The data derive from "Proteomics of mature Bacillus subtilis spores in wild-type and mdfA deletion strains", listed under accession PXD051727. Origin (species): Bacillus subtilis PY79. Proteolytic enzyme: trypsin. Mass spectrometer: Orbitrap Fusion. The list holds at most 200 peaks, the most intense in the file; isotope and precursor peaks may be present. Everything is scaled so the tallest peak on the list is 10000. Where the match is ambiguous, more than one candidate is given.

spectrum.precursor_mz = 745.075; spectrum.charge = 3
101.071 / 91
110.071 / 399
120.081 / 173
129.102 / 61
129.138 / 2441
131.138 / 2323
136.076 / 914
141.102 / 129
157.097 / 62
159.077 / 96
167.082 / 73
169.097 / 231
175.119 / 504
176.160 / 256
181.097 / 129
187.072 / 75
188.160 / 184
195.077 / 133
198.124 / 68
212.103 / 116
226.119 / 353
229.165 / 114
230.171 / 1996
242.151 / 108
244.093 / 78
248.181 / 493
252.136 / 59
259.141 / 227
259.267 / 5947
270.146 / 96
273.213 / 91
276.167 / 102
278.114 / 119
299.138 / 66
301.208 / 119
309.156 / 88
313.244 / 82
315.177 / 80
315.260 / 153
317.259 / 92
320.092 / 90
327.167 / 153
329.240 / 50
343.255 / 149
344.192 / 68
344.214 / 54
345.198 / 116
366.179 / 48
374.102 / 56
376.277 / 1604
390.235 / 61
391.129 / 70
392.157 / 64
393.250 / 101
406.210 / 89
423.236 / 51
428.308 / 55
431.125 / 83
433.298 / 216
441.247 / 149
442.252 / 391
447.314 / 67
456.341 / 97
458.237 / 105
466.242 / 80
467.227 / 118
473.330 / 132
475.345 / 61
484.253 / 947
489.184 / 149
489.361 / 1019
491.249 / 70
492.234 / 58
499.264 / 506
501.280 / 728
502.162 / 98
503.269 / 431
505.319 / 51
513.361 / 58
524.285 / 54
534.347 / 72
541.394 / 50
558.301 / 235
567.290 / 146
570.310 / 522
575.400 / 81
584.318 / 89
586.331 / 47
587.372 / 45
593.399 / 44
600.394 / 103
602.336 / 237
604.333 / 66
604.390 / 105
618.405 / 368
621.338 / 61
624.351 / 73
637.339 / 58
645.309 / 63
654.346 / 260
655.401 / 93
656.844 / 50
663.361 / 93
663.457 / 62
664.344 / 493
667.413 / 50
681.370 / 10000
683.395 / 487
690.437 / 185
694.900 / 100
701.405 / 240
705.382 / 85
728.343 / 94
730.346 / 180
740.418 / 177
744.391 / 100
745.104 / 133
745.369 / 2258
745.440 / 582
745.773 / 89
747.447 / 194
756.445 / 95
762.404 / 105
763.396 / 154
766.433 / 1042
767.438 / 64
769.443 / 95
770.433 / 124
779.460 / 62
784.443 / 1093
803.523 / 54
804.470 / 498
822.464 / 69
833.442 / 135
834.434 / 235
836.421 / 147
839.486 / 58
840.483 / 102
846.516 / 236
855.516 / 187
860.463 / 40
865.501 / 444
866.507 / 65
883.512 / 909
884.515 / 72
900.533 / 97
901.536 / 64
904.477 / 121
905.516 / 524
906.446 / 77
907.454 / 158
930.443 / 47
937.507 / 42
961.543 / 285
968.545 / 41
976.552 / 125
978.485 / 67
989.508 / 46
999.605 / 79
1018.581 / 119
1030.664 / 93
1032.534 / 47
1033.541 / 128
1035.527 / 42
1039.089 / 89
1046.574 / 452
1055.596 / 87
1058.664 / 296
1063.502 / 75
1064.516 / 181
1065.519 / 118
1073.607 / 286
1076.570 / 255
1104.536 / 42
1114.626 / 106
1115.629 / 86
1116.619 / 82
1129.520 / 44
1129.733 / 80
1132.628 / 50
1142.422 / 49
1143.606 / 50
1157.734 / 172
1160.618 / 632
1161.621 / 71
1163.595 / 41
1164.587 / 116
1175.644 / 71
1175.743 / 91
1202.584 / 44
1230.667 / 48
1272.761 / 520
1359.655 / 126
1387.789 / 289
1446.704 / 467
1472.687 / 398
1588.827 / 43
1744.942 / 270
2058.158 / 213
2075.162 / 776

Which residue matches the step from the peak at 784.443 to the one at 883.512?
The interval measures 99.069 and matches valine (V), residue mass 99.068.

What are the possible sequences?
[+229.1629]-PDQLTVYNPATGEEIK[+229.1629]
Certainty: near certain, 98%
Also possible: none found

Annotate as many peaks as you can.
  376.28 y1
  489.36 y2
  618.41 y3
  747.45 y4
  804.47 y5
  905.52 y6
  976.55 y7
  1073.61 y8
  442.25 b2
  570.31 b3
  683.40 b4
  784.44 b5
  883.51 b6
  1046.57 b7
  1160.62 b8
  600.39 y3-H2O
  1055.60 y8-H2O
  766.43 b5-H2O
  865.50 b6-H2O
  655.40 a4
  756.45 a5
  855.52 a6
  1018.58 a7
  1132.63 a8
  252.14 internal PAT-H2O
  270.15 internal PAT
  327.17 internal PATG
  101.07 immonium Q
  136.08 immonium Y
  230.17 intact tag
  129.14 reporter
  131.14 reporter
  767.44 b5-H2O iso1
  866.51 b6-H2O iso1
  884.52 b6 iso1
  1161.62 b8 iso1
Probable co-eluting peptide: [+229.1629]-ASDVVK[+229.1629]VDDELDLK[+229.1629] [z=3] - b3 503.27, b4 602.34, y3 604.39, b5 701.41, y5 846.52, y6 961.54, b6 1058.66, y7 1076.57, b7 1157.73, y8 1175.64, b8 1272.76, b9 1387.79, b12 1744.94